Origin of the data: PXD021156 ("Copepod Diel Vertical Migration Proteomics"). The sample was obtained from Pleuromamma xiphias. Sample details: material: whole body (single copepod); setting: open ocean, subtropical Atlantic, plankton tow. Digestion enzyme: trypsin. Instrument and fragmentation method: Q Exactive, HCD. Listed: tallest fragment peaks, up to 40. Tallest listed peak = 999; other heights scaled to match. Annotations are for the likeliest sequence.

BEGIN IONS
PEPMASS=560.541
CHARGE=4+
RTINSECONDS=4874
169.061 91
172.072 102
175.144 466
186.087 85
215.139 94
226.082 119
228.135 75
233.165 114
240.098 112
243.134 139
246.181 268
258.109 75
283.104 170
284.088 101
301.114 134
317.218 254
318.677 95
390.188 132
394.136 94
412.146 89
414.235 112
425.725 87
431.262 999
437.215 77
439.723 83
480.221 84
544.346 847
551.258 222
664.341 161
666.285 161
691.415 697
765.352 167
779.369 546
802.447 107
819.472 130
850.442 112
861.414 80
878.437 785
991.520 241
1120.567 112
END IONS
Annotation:
| m/z | ion |
|---|---|
| 437.22 | b4 |
| 551.26 | b5 +N |
| 664.34 | b6 +I |
| 779.37 | b7 +D |
| 390.19 | b7++ |
| 878.44 | b8 +V |
| 439.72 | b8++ |
| 991.52 | b9 +L |
| 861.41 | b8-NH3 |
| 850.44 | a8 |
| 480.22 | internal-HNID |
Proposed sequence: LGEHNIDVLE[Methyl]GNE[Methyl]QFINAAK
Probability correct: 15%
Other candidates: LGEHNIDVLEGNE[Methyl]QFINAAK[Methyl] - 10%
Neutral mass: 2238.135 Da